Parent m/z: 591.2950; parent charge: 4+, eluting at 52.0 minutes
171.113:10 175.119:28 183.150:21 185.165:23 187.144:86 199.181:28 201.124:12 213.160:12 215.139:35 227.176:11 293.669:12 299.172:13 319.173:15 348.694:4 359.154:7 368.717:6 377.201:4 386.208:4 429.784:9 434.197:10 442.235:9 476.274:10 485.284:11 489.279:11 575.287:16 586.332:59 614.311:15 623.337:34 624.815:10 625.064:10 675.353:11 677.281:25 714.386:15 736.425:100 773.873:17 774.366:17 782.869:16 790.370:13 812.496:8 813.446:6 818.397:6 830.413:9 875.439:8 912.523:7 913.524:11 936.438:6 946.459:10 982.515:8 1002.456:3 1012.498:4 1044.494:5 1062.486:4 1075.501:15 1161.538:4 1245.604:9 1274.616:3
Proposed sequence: QAVINGPNVHPGASMVINEDGSR
P(correct): 90%
Also possible: -
Calculated mass: 2361.1495 Da | Explained intensity: 12% | Bond coverage: 6 of 22 | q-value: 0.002 | From protein: DNA-directed RNA polymerase I subunit RPA1 (Polr1a, O35134) | Position in protein: 489-511 | Organism: Mus musculus
What each peak is:
175.119  y1
299.172  b3
319.173  y3
434.197  y4
677.281  y6
790.370  y7

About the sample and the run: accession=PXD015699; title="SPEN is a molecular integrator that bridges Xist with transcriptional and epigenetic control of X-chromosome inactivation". Biological source: Mus musculus. Recorded for this sample: material: nuclear extract; extract: GFP-trap immunoprecipitate. Protease: trypsin. The peptide ions were fragmented by HCD; the mass spectrometer was Q Exactive HF-X.